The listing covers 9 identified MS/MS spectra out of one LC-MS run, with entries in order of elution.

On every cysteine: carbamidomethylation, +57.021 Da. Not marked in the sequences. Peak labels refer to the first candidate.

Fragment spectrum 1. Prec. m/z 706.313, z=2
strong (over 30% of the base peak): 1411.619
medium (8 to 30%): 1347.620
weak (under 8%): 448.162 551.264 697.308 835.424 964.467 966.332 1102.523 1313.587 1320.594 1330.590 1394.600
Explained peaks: y7 at 835.42; y8 at 964.47; y9 2+ at 551.26; b3 at 448.16; b7 at 966.33; precursor-H2O 2+ at 697.31; precursor at 1411.62
Best candidate: M[Oxidation]YHEEMESLVK
Match confidence: 0.90
Alternative assignments: nothing close
Modified residues: oxidation on M1 | Matched intensity: 82% | Bonds covered: 4 of 10 | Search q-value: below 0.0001 | Organism: Akkermansia muciniphila | Measured neutral mass: 1410.611 Da | Order not fixed by the main ion series: M1-Y2, E5-E7, S8-K11

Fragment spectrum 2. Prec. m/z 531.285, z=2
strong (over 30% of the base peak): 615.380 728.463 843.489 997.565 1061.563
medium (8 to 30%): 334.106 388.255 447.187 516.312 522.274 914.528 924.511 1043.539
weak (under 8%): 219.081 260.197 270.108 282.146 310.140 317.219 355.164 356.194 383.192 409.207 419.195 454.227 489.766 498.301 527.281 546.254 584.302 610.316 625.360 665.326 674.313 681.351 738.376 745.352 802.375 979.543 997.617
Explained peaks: y2 at 260.20; y3 at 317.22; y4 at 388.26; y5 at 516.31; y6 at 615.38; y7 at 728.46; y8 at 843.49; y9 at 914.53; b2 at 219.08; b3 at 334.11; b4 at 447.19; b5 at 546.25; b6 at 674.31; b7 at 745.35; b8 at 802.38; b3-CH4SO at 270.11; b4-CH4SO at 383.19; b6-CH4SO at 610.32; b7-CH4SO at 681.35; b8-CH4SO at 738.38; a4 at 419.20; precursor-H2O 2+ at 522.27; precursor at 1061.56; internal VQAG at 356.19
Best candidate: M[Oxidation]ADIVQAGLK
Match confidence: 0.99
Alternative assignments: nothing close
Modified residues: oxidation on M1 | Matched intensity: 65% | Bonds covered: 8 of 9 | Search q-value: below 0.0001 | Organism: Akkermansia muciniphila | Measured neutral mass: 1060.555 Da | Order not fixed by the main ion series: L9-K10

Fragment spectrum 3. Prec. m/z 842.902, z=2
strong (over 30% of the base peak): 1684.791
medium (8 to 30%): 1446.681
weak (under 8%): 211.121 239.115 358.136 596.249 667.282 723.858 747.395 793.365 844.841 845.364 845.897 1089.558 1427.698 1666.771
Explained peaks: y6 at 747.40; y10 at 1089.56; y13 at 1446.68; y13 2+ at 723.86; b2 at 239.12; b5 at 596.25; b6 at 667.28; a2 at 211.12; precursor at 1684.79
Best candidate: THPEMAGDVETLTQR
Match confidence: 0.90
Alternative assignments: nothing close
Modified residues: none | Matched intensity: 90% | Bonds covered: 4 of 14 | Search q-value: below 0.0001 | Organism: Akkermansia muciniphila | Measured neutral mass: 1683.789 Da | Order not fixed by the main ion series: T1-H2, P3-M5, G7-V9, E10-R15

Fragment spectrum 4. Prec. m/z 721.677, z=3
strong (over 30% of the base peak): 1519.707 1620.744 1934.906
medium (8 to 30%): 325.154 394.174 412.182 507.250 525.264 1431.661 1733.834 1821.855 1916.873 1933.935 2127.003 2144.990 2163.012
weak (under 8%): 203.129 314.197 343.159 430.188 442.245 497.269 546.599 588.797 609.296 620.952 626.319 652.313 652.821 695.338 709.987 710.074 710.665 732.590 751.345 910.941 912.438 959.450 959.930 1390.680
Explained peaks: y10 2+ at 652.31; y12 at 1519.71; y13 at 1620.74; y14 at 1733.83; y15 2+ at 910.94; y16 at 1934.91; b3 at 343.16; b4 at 430.19; y2-NH3 at 314.20; y12-H2O 2+ at 751.35; y16-H2O at 1916.87; y16-NH3 2+ at 959.45; b3-H2O at 325.15; b4-H2O at 412.18; b5-H2O at 525.26; b6-H2O at 626.32; precursor at 2163.01
Best candidate: EVNSLTSEEYEPLPEDRR
Match confidence: 0.90
Alternative assignments: nothing close
Modified residues: none | Matched intensity: 63% | Bonds covered: 6 of 17 | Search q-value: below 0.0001 | Organism: Akkermansia muciniphila | Measured neutral mass: 2162.009 Da | Order not fixed by the main ion series: E1-V2, S7-E8, E9-R18

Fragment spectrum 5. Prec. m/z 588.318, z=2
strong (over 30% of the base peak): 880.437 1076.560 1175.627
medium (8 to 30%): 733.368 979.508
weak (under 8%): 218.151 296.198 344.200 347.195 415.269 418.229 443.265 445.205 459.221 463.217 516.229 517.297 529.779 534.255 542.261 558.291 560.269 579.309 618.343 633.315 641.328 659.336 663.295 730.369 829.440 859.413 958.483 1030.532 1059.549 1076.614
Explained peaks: y2 at 218.15; y3 at 347.20; y4 at 418.23; y5 at 517.30; y6 at 618.34; y7 at 733.37; y8 at 880.44; y9 at 979.51; y10 at 1076.56; b3 at 296.20; b4 at 443.27; b5 at 558.29; b6 at 659.34; b8 at 829.44; b9 at 958.48; y10-H2O 2+ at 529.78; b6-H2O at 641.33; a4 at 415.27; precursor-H2O 2+ at 579.31; precursor at 1175.63; internal PVFD at 459.22; internal VFDT at 463.22; internal PVFDT at 560.27
Best candidate: VPVFDTVAEAK
Match confidence: 0.99
Alternative assignments: nothing close
Modified residues: none | Matched intensity: 93% | Bonds covered: 9 of 10 | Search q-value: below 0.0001 | Organism: Akkermansia muciniphila | Measured neutral mass: 1174.621 Da | Order not fixed by the main ion series: A10-K11

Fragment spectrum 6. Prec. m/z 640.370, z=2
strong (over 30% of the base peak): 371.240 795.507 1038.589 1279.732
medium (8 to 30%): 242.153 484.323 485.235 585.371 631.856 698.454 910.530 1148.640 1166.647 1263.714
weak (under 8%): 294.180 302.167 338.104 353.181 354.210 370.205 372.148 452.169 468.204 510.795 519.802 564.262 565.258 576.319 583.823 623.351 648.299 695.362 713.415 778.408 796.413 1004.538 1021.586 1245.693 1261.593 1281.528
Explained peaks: y3 at 371.24; y4 at 484.32; y5 at 585.37; y6 at 698.45; y7 at 795.51; y8 at 910.53; y9 at 1038.59; y9 2+ at 519.80; y10 at 1166.65; y10 2+ at 583.82; b2 at 242.15; b3 at 370.21; b4 at 485.24; b6 at 695.36; b7 at 796.41; y3-NH3 at 354.21; y9-H2O 2+ at 510.80; y10-H2O at 1148.64; b3-NH3 at 353.18; b4-NH3 at 468.20; b5-NH3 at 565.26; b7-H2O at 778.41; precursor-NH3 2+ at 631.86; precursor at 1279.73; internal QQD at 372.15
Best candidate: LQQDPLTLPVR
Match confidence: 0.99
Alternative assignments: nothing close
Modified residues: none | Matched intensity: 86% | Bonds covered: 8 of 10 | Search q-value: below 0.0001 | Organism: Akkermansia muciniphila | Measured neutral mass: 1278.725 Da | Order not fixed by the main ion series: P9-R11

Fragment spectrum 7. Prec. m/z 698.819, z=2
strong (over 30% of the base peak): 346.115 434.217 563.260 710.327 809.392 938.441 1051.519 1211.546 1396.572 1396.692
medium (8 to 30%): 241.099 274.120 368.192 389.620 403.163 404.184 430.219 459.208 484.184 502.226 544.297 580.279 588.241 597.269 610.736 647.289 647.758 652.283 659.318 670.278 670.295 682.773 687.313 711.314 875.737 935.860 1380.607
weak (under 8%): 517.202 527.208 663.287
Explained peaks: y3 at 434.22; y4 at 563.26; y5 at 710.33; y6 at 809.39; y7 at 938.44; y8 at 1051.52; y9 at 1211.55; b3 at 346.12; b4 at 459.21; b5 at 588.24; b6 at 687.31; y9-H2O 2+ at 597.27; b6-NH3 at 670.30; a6 at 659.32; internal CL at 274.12; internal CLE at 403.16
Best candidate: NACLEVFEQMR
Match confidence: 0.99
Alternative assignments: nothing close
Modified residues: only the fixed ones | Matched intensity: 68% | Bonds covered: 7 of 10 | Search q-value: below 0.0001 | Organism: Akkermansia muciniphila | Measured neutral mass: 1395.623 Da | Order not fixed by the main ion series: N1-A2, Q9-R11

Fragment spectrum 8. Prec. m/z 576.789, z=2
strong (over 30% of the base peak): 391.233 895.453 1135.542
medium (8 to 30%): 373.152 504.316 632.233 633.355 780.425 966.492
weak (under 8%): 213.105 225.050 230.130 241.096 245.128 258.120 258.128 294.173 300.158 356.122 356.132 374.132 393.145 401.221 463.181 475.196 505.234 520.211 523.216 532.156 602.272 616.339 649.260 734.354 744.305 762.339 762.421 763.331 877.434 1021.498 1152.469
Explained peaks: y3 at 391.23; y4 at 504.32; y5 at 633.36; y6 at 780.43; y7 at 895.45; y8 at 966.49; b2 at 258.12; b3 at 373.15; b4 at 520.21; b5 at 649.26; b6 at 762.34; y5-NH3 at 616.34; y6-H2O at 762.42; y7-H2O at 877.43; a2 at 230.13; internal PF at 245.13; internal ADFE at 463.18
Best candidate: WADFEIPFK
Match confidence: 0.99
Alternative assignments: nothing close
Modified residues: none | Matched intensity: 52% | Bonds covered: 6 of 8 | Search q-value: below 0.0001 | Organism: Akkermansia muciniphila | Measured neutral mass: 1151.563 Da | Order not fixed by the main ion series: P7-K9

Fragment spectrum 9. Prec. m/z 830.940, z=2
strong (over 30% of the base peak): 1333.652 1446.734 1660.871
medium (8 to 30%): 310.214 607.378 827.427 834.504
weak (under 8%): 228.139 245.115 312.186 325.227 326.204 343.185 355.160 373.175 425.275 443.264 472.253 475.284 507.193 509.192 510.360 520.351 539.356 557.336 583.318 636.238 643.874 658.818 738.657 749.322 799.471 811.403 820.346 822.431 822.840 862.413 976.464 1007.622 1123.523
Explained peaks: y4 at 507.19; y5 at 636.24; y6 at 749.32; y7 at 862.41; y8 at 976.46; y9 at 1123.52; y11 at 1333.65; y12 at 1446.73; b4 at 425.28; b7 at 799.47; y11-NH3 2+ at 658.82; b3-H2O at 310.21; b5-H2O at 520.35; b9-H2O at 1007.62; precursor-NH3 2+ at 822.43; precursor at 1660.87; internal PIFN at 472.25
Best candidate: LTLPIFNLLECGDR
Match confidence: 0.99
Alternative assignments: nothing close
Modified residues: only the fixed ones | Matched intensity: 74% | Bonds covered: 9 of 13 | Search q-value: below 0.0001 | Organism: Akkermansia muciniphila | Measured neutral mass: 1659.865 Da | Order not fixed by the main ion series: L1-T2, C11-R14

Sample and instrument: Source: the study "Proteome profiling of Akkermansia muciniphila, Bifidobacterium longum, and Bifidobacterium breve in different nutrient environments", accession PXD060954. Taxonomy: Akkermansia muciniphila ATCC BAA-835. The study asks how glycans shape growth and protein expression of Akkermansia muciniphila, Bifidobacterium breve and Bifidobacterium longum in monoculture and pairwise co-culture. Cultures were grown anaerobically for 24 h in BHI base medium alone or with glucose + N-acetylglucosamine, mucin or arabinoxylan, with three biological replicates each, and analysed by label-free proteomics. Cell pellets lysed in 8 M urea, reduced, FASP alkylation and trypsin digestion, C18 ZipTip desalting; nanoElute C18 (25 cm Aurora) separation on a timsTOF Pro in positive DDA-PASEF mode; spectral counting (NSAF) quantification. Recorded for this sample: strain: ATCC BAA-835; treatment: monoculture; medium: BHI base medium; material: cell pellet; time: 24 h. The proteins had been digested by trypsin. Instrument | timsTOF Pro.